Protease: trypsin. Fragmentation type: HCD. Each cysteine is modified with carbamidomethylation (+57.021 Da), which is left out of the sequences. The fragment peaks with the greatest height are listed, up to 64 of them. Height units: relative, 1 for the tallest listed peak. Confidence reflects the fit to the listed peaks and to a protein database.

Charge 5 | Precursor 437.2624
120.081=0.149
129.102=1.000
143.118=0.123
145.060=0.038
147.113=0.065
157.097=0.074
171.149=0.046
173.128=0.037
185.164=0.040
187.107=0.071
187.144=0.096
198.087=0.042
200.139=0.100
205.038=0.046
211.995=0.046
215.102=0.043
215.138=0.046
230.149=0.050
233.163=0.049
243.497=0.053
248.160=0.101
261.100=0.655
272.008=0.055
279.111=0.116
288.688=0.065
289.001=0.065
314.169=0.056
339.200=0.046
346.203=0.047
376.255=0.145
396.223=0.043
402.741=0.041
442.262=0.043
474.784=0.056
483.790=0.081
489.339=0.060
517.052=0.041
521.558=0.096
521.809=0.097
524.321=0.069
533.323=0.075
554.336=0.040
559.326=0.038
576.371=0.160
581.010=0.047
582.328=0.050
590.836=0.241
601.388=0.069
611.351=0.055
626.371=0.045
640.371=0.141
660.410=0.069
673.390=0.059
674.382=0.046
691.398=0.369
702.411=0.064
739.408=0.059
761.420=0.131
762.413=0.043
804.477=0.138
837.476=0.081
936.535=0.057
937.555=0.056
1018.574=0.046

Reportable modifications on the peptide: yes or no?
Modifications to report: none.

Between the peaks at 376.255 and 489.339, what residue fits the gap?
The gap equals 113.084 and corresponds to leucine or isoleucine (L/I), which has a residue mass of 113.084.

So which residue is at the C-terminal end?
K, that is, lysine.

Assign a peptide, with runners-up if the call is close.
VGSAKPGLQKVVDVLDSIKTK
ID confidence: 99%
Alternatives: none found

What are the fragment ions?
129.102 a2
691.398 y6
576.371 y5
376.255 y3
640.371 b13^2
804.477 y7
248.160 y2
200.139 int. AK
483.790 b10^2
533.323 b11^2
157.097 b2
187.107 int. VD-CO
524.321 b11-H2O^2
147.113 y1
288.688 y5^2
489.339 y4
673.390 y6-H2O
474.784 b10-H2O^2
314.169 int. VVD
230.149 y2-H2O
346.203 y6^2
1018.574 y9
215.102 int. VD
442.262 int. KVVD
396.223 int. PGLQ
402.741 y7^2
145.060 int. GS
559.326 y10^2

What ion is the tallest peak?
The annotation at m/z 129.102 is a2, which stands for the first 2 residues (VG), charge 1+, minus CO.

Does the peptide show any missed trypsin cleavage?
Yes, 2; the enzyme did not cut after K10 and K19.

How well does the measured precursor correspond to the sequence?
The calculated m/z comes out at 437.2619, for an error of +1.1 ppm.